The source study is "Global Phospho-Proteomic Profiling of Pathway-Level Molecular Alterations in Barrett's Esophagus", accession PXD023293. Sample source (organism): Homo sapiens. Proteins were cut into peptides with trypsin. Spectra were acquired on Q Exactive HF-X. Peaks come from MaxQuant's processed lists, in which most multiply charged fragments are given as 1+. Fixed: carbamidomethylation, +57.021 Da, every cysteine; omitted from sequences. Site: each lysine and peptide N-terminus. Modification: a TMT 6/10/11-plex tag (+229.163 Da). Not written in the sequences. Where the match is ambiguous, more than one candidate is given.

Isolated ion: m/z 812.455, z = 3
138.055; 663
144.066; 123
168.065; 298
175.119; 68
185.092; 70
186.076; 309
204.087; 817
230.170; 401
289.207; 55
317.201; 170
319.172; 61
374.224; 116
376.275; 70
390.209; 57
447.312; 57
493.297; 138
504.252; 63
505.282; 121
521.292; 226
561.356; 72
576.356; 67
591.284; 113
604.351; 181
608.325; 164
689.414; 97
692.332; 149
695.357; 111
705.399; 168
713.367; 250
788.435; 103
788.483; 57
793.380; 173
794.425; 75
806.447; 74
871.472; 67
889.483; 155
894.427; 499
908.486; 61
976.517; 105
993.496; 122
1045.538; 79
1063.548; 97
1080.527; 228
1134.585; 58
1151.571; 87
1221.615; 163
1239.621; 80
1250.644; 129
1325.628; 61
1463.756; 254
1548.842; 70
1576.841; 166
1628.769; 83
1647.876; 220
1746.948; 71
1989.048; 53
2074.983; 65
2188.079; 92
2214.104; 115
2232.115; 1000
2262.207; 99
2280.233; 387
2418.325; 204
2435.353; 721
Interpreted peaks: 376.275 y1 | 447.312 y2 | 561.356 y3 | 689.414 y4 | 788.483 y5 | 1250.644 b7 | 1463.756 b9 | 1576.841 b10 | 1647.876 b11 | 1746.948 b12 | 1989.048 b14 | 1548.842 a10 | 806.447 parent-H2O+++ | 2435.353 parent | 230.170 intact tag
Best match: TCSGEKEVNLAVQNAK
Estimated confidence: high, 90%
Lower-ranked matches: nothing close
Calculated mass: 2434.3458 Da; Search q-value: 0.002; Measured neutral mass: 2434.343 Da; Termini: one end was not made by the enzyme; Residues whose order the peaks leave open: T1-E7, V8-N9